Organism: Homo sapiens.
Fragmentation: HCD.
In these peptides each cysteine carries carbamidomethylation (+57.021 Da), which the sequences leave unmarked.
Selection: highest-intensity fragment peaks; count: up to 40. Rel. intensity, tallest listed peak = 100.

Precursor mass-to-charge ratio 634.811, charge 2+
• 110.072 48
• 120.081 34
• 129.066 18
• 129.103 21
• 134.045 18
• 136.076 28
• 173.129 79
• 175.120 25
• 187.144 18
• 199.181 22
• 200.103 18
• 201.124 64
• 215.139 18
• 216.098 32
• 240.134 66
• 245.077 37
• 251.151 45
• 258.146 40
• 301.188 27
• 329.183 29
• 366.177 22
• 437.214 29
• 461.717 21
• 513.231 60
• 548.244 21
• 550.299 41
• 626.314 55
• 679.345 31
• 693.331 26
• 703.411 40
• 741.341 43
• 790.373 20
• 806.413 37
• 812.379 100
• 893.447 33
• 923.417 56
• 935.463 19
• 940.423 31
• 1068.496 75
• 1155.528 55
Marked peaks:
- imm(H), 110.072
- internal-GA, 129.066
- y1, 134.045
- a2, 173.129
- internal-AQ, 200.103
- b2, 201.124
- internal-SGA, 216.098
- b3-H2O, 240.134
- y2-H2O, 245.077
- internal-LH, 251.151
- b3, 258.146
- a4, 301.188
- b4, 329.183
- internal-DLH, 366.177
- internal-ADLH, 437.214
- y8-H2O 2+, 461.717
- y4, 513.231
- y5, 626.314
- y6, 741.341
- y7, 812.379
- b9, 893.447
- y8-NH3, 923.417
- y10, 1068.496
- y11, 1155.528
ID: LSGAQADLHIED (very strong, 99%)
Modifications: none
Chemical formula: C53H85N15O21
Matched intensity: 71%
Order not shown by the fragments: I10-E11